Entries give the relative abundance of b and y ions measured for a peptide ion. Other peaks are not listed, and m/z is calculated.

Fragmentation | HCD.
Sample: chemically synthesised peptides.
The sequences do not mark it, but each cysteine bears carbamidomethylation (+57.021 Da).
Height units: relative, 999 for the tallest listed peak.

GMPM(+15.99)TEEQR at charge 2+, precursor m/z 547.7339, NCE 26
peak 175.119 4 = y1; peak 189.069 17 = b2;
peak 286.122 1 = b3; peak 303.178 16 = y2;
peak 405.177 2 = y6²⁺; peak 432.220 7 = y3;
peak 433.157 3 = b4; peak 453.703 999 = y7²⁺;
peak 519.223 5 = y8²⁺; peak 561.263 7 = y4;
peak 662.310 39 = y5; peak 809.346 14 = y6;
peak 906.399 108 = y7

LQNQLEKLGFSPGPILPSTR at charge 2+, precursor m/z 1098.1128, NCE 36
peak 175.119 168 = y1; peak 242.150 307 = b2;
peak 356.193 198 = b3; peak 460.251 470 = y4;
peak 484.251 128 = b4; peak 573.336 160 = y5;
peak 937.547 488 = y9; peak 967.557 165 = b8;
peak 1024.579 354 = y10; peak 1171.647 112 = y11;
peak 1228.668 999 = y12; peak 1341.753 556 = y13;
peak 1469.848 224 = y14; peak 1598.890 211 = y15;
peak 1711.974 119 = y16

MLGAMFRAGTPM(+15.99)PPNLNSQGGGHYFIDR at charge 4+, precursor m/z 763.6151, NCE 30
peak 175.119 324 = y1; peak 245.132 228 = b2;
peak 290.146 46 = y2; peak 302.153 131 = b3;
peak 373.190 51 = b4; peak 403.230 48 = y3;
peak 425.714 61 = y6²⁺; peak 482.735 33 = y8²⁺;
peak 511.246 82 = y9²⁺; peak 550.298 113 = y4;
peak 567.283 27 = b11²⁺; peak 575.275 39 = y10²⁺;
peak 591.289 438 = y16³⁺; peak 618.791 55 = y11²⁺;
peak 713.362 131 = y5; peak 732.355 97 = y13²⁺;
peak 780.366 72 = b23³⁺; peak 789.376 49 = y14²⁺;
peak 807.400 57 = b7; peak 837.903 222 = y15²⁺;
peak 850.421 113 = y6; peak 851.417 60 = b16²⁺;
peak 878.438 138 = b8; peak 886.429 999 = y16²⁺;
peak 908.439 84 = b17²⁺; peak 936.443 61 = y26³⁺;
peak 964.464 61 = y8; peak 1021.485 194 = y9;
peak 1236.576 82 = y11; peak 1280.595 83 = b12;
peak 1350.619 78 = y12